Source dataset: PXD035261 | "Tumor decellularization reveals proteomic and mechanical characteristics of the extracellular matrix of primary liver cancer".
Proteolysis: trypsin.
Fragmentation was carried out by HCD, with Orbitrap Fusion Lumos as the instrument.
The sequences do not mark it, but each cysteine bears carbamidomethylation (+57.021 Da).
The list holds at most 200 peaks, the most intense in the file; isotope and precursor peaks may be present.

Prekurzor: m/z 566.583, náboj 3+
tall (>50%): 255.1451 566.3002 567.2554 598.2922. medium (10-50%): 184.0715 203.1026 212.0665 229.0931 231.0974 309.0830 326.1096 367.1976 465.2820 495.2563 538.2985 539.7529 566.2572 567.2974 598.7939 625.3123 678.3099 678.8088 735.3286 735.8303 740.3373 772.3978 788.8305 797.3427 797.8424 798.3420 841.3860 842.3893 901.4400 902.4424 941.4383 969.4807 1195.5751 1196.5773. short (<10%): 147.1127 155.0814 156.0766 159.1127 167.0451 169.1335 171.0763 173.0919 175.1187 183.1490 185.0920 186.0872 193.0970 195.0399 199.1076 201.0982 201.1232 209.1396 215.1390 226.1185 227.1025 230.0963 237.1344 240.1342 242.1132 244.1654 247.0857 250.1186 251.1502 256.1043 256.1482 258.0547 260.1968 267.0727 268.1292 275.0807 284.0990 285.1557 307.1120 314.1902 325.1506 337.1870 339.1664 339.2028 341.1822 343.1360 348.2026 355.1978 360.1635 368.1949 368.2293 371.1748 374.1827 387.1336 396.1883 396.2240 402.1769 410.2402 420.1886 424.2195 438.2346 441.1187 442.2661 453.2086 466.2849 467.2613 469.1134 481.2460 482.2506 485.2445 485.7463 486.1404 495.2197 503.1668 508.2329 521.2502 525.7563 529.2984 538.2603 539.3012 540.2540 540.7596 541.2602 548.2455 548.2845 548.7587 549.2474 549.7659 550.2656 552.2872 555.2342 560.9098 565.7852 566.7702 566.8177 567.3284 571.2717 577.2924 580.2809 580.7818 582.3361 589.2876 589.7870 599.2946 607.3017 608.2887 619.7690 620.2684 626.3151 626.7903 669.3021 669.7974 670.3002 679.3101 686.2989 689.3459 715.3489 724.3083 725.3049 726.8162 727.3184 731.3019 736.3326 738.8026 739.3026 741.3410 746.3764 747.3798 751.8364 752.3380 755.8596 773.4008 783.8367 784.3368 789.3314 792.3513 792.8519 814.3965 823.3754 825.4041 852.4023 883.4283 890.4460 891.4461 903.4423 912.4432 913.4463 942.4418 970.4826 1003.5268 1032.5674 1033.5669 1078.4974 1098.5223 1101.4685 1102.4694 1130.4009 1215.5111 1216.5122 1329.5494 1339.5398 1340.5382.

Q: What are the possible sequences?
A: NNNCPEKTDCPIHV, 0.99

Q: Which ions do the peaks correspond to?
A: 255.15 y2 | 368.23 y3 | 465.28 y4 | 625.31 y5 | 740.34 y6 | 841.39 y7 | 969.48 y8 | 485.24 y8(2+) | 1098.52 y9 | 549.77 y9(2+) | 1195.58 y10 | 598.29 y10(2+) | 678.31 y11(2+) | 735.33 y12(2+) | 792.35 y13(2+) | 229.09 b2 | 343.14 b3 | 503.17 b4 | 237.13 y2-18 | 823.38 y7-18 | 589.29 y10-18(2+) | 669.30 y11-18(2+) | 669.80 y11-17(2+) | 726.82 y12-17(2+) | 783.84 y13-17(2+) | 212.07 b2-17 | 326.11 b3-17 | 486.14 b4-17 | 201.10 a2 | 560.91 prec-17(3+) | 199.11 internal PE-28 | 227.10 internal PE | 247.09 internal NC-28 | 251.15 internal IH | 275.08 internal NC | 337.19 internal PEK-18 | 348.20 internal PIH | 355.20 internal PEK | 371.17 internal CPI | 387.13 internal CPE | 508.23 internal CPIH | 571.27 internal PEKTD | 731.30 internal PEKTDC | 230.10 b2 M+1 | 256.15 y2 M+1 | 466.28 y4 M+1 | 485.75 y8(2+) M+1 | 550.27 y9(2+) M+1 | 589.79 y10-18(2+) M+1 | 598.79 y10(2+) M+1 | 599.29 y10(2+) M+2 | 626.32 y5 M+1 | 670.30 y11-17(2+) M+1 | 678.81 y11(2+) M+1 | 679.31 y11(2+) M+2 | 727.32 y12-17(2+) M+1 | 735.83 y12(2+) M+1 | 736.33 y12(2+) M+2 | 741.34 y6 M+1 | 784.34 y13-17(2+) M+1 | 792.85 y13(2+) M+1 | 842.39 y7 M+1 | 970.48 y8 M+1 | 1196.58 y10 M+1

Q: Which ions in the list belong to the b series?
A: b2, b3 and b4.

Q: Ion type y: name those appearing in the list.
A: y2, y3, y4, y5, y6, y7, y8, y9, y10, y11, y12 and y13.